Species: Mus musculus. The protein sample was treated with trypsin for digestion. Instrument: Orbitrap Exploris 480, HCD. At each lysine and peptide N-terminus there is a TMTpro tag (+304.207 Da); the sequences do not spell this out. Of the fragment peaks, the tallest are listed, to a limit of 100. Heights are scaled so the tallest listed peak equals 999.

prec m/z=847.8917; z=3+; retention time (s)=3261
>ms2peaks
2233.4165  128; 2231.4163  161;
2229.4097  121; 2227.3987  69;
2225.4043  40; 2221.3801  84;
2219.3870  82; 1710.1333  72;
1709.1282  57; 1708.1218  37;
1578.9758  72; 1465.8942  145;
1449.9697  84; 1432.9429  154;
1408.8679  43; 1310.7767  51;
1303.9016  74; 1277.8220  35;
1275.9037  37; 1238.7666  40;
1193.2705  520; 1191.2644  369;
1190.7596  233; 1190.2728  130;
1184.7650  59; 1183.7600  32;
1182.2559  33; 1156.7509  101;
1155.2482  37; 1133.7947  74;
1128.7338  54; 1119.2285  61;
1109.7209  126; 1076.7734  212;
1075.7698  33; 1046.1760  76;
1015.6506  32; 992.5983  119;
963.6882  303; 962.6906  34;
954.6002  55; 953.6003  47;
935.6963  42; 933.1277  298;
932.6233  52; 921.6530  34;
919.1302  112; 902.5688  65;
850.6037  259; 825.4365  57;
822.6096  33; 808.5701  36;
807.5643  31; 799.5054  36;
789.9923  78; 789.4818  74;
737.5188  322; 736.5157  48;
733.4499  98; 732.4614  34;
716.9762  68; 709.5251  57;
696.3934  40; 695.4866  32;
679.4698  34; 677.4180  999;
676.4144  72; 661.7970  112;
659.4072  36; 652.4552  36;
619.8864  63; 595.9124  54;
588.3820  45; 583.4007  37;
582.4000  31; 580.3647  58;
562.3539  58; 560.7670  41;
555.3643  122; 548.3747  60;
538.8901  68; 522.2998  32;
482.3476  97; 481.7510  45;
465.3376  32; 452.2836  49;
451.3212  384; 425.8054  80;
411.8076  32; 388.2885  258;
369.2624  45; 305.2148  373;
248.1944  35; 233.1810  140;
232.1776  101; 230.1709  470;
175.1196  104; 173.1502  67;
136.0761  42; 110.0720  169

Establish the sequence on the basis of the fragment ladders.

At charge 3+, a precursor m/z of 847.8917 gives a neutral mass of 2540.653 Da.

The y-ion series, read from the C-terminus, with a start of 19.018 (water plus a proton):
y1 451.3212: +432.3034 = K(+304.21)
y2 580.3647: +129.0435 = E
y3 677.4180: +97.0533 = P
y4 1109.7209: +432.3029 = K(+304.21)
y5 1238.7666: +129.0457 = E
y7 1408.8679: +170.1013 = a mass that would fit A + V, or G + L/I
y8 1465.8942: +57.0263 = G
y9 1578.9758: +113.0816 = L/I
Remainder from the last y ion to MH+: 962.68 = an unread stretch

b ions read from the N-terminal end; the starting point is a proton (1.007):
b1 737.5188: +736.5115 = K(+304.21) with the terminal +304.21
b2 850.6037: +113.0849 = L/I
b3 963.6882: +113.0845 = L/I
b4 1076.7734: +113.0852 = L/I
b5 1133.7947: +57.0213 = G
b7 1303.9016: +170.1069 = a mass that would fit A + V, or G + L/I
b8 1432.9429: +129.0413 = E

Sequence with mass gaps: KLLLG[170.1069]EKPEK. Any L could be I.

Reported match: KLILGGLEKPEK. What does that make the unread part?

- GL: calculated 170.106, observed 170.1069
Total: 2540.641 Da calculated, 2540.653 Da from the precursor.

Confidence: 0.99
Peak labels: 677.4180 = y(3), 451.3212 = y(1), 305.2148 = cleaved tag, 737.5188 = b(1), 963.6882 = b(3), 933.1277 = b(9)^2, 850.6037 = b(2), 1076.7734 = b(4), 1432.9429 = b(8), 1465.8942 = y(8), 1109.7209 = y(4), 555.3643 = y(4)^2, 733.4499 = y(8)^2, 482.3476 = b(3)^2, 425.8054 = b(2)^2, 789.9923 = y(9)^2, 1046.1760 = b(11)^2, 1133.7947 = b(5), 1303.9016 = b(7), 1578.9758 = y(9), 716.9762 = b(8)^2, 538.8901 = b(4)^2, 619.8864 = y(5)^2, 580.3647 = y(2), 562.3539 = y(2)-18, 709.5251 = a(1), 595.9124 = b(6)^2, 369.2624 = b(1)^2, 1408.8679 = y(7), 935.6963 = a(3), 1238.7666 = y(5), 1275.9037 = a(7), 659.4072 = y(3)-18, 652.4552 = b(7)^2, 732.4614 = internal GLEK, 822.6096 = a(2)